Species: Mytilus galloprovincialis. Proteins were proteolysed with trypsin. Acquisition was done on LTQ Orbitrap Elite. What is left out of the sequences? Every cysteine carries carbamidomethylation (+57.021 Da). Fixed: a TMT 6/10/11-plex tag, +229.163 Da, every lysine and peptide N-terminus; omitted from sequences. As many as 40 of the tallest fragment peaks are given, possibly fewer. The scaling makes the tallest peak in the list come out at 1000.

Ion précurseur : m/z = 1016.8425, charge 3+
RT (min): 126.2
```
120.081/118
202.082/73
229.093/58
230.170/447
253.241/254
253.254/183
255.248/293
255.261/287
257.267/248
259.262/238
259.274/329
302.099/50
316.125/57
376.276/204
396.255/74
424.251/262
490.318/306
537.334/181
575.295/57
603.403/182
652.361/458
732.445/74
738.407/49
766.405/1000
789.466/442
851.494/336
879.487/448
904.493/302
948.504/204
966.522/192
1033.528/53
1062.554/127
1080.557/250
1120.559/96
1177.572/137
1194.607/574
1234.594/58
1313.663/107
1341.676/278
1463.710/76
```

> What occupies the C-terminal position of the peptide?
Lysine, K.

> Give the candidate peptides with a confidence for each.
GHLDNISNNFMIGATNSEN(+0.98)GEINK - secure

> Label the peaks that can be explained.
120.081,imm. F
202.082,internal-SN
229.093,internal-NN
230.170,cleaved tag
302.099,internal-EN(+0.98)G
316.125,internal-SNN
376.276,y1+
396.255,a2+
424.251,b2+
490.318,y2+
537.334,b3+
603.403,y3+
652.361,b4+
732.445,y4+
738.407,a5+
766.405,b5+
789.466,y5+
851.494,a6+
879.487,b6+
904.493,y6+
948.504,b7-H2O+
966.522,b7+
1033.528,y7+
1062.554,b8-H2O+
1080.557,b8+
1120.559,y8+
1177.572,b9-NH3+
1194.607,b9+
1341.676,b10+
1463.710,y12+

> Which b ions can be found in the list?
b2, b3, b4, b5, b6, b7, b8, b9 and b10.

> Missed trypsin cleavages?
Count: 0.

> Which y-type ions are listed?
y1, y2, y3, y4, y5, y6, y7, y8 and y12.